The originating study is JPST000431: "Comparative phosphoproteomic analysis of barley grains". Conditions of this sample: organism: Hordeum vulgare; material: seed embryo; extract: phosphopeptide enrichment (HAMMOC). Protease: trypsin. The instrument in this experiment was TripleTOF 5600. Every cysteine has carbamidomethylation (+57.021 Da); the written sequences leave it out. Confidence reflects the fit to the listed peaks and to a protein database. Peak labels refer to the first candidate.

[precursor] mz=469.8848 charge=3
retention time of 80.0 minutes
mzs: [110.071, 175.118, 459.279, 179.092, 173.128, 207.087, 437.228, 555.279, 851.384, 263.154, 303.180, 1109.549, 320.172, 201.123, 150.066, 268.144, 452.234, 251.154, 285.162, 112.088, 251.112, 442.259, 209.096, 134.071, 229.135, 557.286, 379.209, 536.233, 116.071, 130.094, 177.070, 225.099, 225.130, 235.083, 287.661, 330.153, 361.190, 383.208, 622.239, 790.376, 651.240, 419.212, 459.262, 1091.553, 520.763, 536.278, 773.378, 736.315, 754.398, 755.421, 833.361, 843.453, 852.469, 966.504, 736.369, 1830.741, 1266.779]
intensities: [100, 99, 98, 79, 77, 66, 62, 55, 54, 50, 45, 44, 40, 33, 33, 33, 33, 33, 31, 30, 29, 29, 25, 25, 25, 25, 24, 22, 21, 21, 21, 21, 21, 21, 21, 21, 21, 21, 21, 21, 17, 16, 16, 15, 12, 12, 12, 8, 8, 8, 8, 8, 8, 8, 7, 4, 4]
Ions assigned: [(175.118, "y1 +R"), (459.279, "y3 +QR"), (790.376, "y6 +TDD"), (452.234, "y7++ +L"), (520.763, "y8++ +H"), (201.123, "b2 +SL"), (1109.549, "y9-H3PO4"), (555.279, "y9-H3PO4++"), (851.384, "b8-H3PO4"), (173.128, "a2"), (437.228, "p-H3PO4+++"), (110.071, "imm H"), (112.088, "imm R-NH3")]
Possible sequences:
- SLS[Phospho]HLTDDQRR, 0.99
Mods: phosphorylation on S3 | Elemental formula: C53H91N20O23P | Theoretical neutral mass: 1406.6304 Da | Precursor mass error: +1.6 ppm | Explained intensity: 42% | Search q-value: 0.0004 | Measured neutral mass: 1406.633 Da | Order not fixed by the main ion series: S1-L2, T6-D8, Q9-R10